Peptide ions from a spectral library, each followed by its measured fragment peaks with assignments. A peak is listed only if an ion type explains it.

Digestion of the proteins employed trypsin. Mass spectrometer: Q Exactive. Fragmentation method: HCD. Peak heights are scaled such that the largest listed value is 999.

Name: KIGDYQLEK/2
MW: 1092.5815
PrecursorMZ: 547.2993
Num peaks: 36
129.102 999 y1-18
130.086 122 y1-17
136.075 79 Imm-Y
147.113 175 y1
214.191 44 a2
224.175 44 b2-18
225.160 25 b2-17
242.186 37 b2
243.133 20 internal-LE
258.144 113 y2-18
276.155 77 y2
286.140 35 internal-IGD
292.128 93 internal-YQ
336.117 46 internal-GDY
389.239 120 y3
405.213 26 internal-YQL
407.158 18 internal-DYQ
414.234 32 b4
449.203 16 internal-IGDY
464.178 75 internal-GDYQ
499.284 18 y4-18
500.275 17 y4-17
517.297 29 y4
538.784 50 precursor-17^2+
680.362 143 y5
687.351 13 b6-18
688.329 40 b6-17
705.356 56 b6
790.440 13 a7
795.384 24 y6
801.410 15 b7-17
818.436 41 b7
835.377 17 y7-17
852.408 465 y7
947.476 32 b8
965.493 238 y8
Certainty: 99%

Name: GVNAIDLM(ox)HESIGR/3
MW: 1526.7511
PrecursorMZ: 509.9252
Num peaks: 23
110.071 137 Imm-H
129.102 999 a2
129.113 61 Imm-R
157.097 246 b2
158.092 230 y1-17
175.119 272 y1
232.140 109 y2
271.139 104 b3
299.171 76 internal-NAI
300.155 74 internal-AID
349.681 129 y6^2+
391.199 87 y7-64^2+
423.200 75 y7^2+
432.255 175 y4
479.741 70 y8^2+
505.258 124 y9-64^2+
537.259 137 y9^2+
543.285 80 y5-18
561.301 148 y5
593.799 128 y10^2+
698.358 328 y6
781.390 143 y7-64
894.473 63 y8-64
Certainty: 99%

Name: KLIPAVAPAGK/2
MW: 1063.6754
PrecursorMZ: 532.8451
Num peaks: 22
129.102 813 y1-18
130.086 110 y1-17
147.113 201 y1
186.123 52 y2-18
204.134 157 y2
224.176 113 b2-18
225.157 78 b2-17
242.186 132 b2
268.164 148 internal-PAV
327.275 136 a3
337.259 319 b3-18
338.244 73 b3-17
339.202 173 internal-PAVA
354.211 71 y4-18
355.270 392 b3
355.712 158 y8^2+
372.223 915 y4
443.261 224 y5
542.327 101 y6
613.362 90 y7
710.418 999 y8
823.503 159 y9
Certainty: 99%

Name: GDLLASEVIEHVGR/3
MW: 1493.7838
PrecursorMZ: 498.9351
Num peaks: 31
110.071 144 Imm-H
131.081 87 internal-AS-28
141.065 95 internal-AS-18
157.134 86 internal-LA-28
159.077 139 internal-AS
173.055 172 b2
175.119 322 y1
185.129 97 internal-LA
189.088 84 internal-SE-28
201.123 240 internal-DL-28
217.081 174 internal-SE
229.117 123 internal-DL
232.139 136 y2
234.635 96 y4^2+
258.144 260 a3
270.108 255 internal-ASE-18
286.139 999 b3
288.118 173 internal-ASE
316.150 102 internal-SEV
331.207 133 y3
399.226 81 b4
405.236 153 y7^2+
468.268 351 y4
513.272 242 y9^2+
548.787 236 y10^2+
579.295 93 y5-18
597.308 596 y5
710.394 701 y6
809.461 276 y7
938.495 111 y8
1025.536 150 y9
Certainty: 99%

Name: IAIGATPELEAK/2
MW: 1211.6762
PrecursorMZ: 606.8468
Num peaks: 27
129.102 228 y1-18
145.097 132 internal-AT-28
147.113 95 y1
157.133 727 a2
171.112 240 internal-IG
173.092 77 internal-AT
185.128 999 b2
218.149 155 y2
227.102 194 internal-PE
230.113 75 internal-GAT
242.149 236 internal-AIG
313.187 123 internal-AIGA
329.180 102 y3-18
340.186 159 internal-PEL
343.197 69 internal-IGAT
343.689 61 y6^2+
347.191 100 y3
460.276 192 y4
469.229 210 internal-PELE
540.269 113 internal-PELEA
686.370 911 y6
787.420 257 y7
858.458 143 y8
897.466 143 y9-18
915.476 898 y9
1028.558 238 y10
1099.594 105 y11
Certainty: 99%